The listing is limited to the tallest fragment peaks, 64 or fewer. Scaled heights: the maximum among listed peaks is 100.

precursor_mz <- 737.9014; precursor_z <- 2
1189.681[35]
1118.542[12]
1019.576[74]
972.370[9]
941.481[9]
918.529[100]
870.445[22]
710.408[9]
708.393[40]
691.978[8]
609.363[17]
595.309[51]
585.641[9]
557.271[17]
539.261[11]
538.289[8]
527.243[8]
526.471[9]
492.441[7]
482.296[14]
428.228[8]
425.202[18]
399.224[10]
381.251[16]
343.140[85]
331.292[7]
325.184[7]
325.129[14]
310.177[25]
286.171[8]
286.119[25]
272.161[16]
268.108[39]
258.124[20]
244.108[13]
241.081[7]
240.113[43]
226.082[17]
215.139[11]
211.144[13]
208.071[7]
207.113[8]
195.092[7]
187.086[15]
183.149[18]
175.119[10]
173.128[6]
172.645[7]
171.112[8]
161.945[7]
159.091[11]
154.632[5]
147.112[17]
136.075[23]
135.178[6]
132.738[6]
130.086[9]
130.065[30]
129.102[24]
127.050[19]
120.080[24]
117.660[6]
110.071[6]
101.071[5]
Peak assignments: 129.102 [y1-H2O] | 130.086 [y1-NH3] | 136.075 [imm. Y] | 147.112 [y1] | 159.091 [imm. W] | 171.112 [GI internal] | 183.149 [PI-CO internal] | 211.144 [PI internal] | 215.139 [IT internal] | 244.108 [WG internal] | 258.124 [a2] | 268.108 [b2-H2O] | 272.161 [GIT internal] | 286.119 [b2] | 310.177 [y2] | 325.129 [b3-H2O] | 343.140 [b3] | 381.251 [PIIG internal] | 399.224 [IGID internal] | 425.202 [y3] | 538.289 [y4] | 539.261 [b5-H2O] | 557.271 [b5] | 595.309 [y5] | 609.363 [PIIGID internal] | 708.393 [y6] | 918.529 [y8] | 1019.576 [y9] | 1189.681 [y11]
Putative peptide: (+42.01)-GWGITPIIGIDYK - medium, 65%; or other - very low, 35%
Observed mass: 1473.788 Da

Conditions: The sample originates from Prevotella intermedia ATCC 25611 = DSM 20706. Sample conditions: strain: ATCC 25611; medium: brain-heart infusion and tryptic soy broth with hemin, vitamin K and cysteine; time: 24 h growth. Cleavage enzyme: trypsin. Acquisition was done on Orbitrap Fusion Lumos.